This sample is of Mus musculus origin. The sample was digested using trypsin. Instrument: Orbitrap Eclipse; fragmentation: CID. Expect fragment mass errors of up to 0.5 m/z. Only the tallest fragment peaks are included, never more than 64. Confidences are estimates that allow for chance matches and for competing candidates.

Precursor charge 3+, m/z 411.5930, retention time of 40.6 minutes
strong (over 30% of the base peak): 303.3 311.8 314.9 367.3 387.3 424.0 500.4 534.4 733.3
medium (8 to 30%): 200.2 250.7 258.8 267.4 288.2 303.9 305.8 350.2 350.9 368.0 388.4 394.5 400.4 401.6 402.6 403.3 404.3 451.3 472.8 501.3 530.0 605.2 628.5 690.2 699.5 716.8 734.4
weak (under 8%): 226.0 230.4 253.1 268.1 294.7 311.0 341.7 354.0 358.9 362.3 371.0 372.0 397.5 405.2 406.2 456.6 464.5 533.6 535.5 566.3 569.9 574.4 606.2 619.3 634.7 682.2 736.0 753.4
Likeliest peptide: (tmtpro)-TQAQIVLR
Certainty: very high
Formula: C48[13C]7H98N14[15N]2O15 | Calculated mass: 1231.7573 Da | Precursor error: -0.1 ppm | Bond coverage: 6 of 7 | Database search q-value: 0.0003 | Taxon: Mus musculus
Fragment ions: y4^2+ (250.7) | y2 (288.2) | y5^2+ (314.9) | y6^2+ (350.2) | b4^2+ (367.3) | y3 (387.3) | y3 M+1 (388.4) | b5^2+ (424.0) | y4 (500.4) | y4 M+1 (501.3) | b7^2+ (530.0) | b2 (534.4) | b2 M+1 (535.5) | y5 (628.5) | y6 (699.5) | b4 (733.3) | b4 M+1 (734.4)